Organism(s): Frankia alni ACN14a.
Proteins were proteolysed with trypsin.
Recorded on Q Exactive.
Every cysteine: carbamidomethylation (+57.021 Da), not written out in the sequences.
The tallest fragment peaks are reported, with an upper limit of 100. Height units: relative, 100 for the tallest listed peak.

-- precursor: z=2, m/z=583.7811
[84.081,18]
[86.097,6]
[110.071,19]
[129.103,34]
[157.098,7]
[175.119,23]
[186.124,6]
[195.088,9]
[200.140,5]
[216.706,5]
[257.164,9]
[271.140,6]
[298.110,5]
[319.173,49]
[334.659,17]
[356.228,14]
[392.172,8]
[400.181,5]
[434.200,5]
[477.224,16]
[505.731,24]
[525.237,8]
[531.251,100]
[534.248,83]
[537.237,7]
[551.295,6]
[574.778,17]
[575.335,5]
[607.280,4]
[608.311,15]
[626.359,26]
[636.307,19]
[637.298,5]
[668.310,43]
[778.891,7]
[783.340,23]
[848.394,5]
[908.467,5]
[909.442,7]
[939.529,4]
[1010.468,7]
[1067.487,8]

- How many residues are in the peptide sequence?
  Peptide length = 12 residues.

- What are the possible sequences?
    VGGGLDHPDGSR 99%

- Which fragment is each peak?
  m/z 86.097: Imm-L/I
m/z 110.071: Imm-H
m/z 129.103: a2+
m/z 157.098: b2+
m/z 175.119: y1+
m/z 186.124: a3+
m/z 271.140: b4+
m/z 319.173: y3+
m/z 334.659: y6++
m/z 392.172: y7++
m/z 434.200: y4+
m/z 477.224: y9++
m/z 505.731: y10++
m/z 525.237: y11-H2O++
m/z 531.251: y5+
m/z 534.248: y11++
m/z 574.778: parent-H2O++
m/z 608.311: a7+
m/z 636.307: b7+
m/z 668.310: y6+
m/z 783.340: y7+
m/z 848.394: b9+
m/z 1010.468: y10+
m/z 1067.487: y11+

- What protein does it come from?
  N-acetyltransferase domain-containing protein (FRAAL4900, Q0RG48), residues 207 to 218.

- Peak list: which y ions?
  y1, y3, y4, y5, y6, y7, y9, y10 and y11.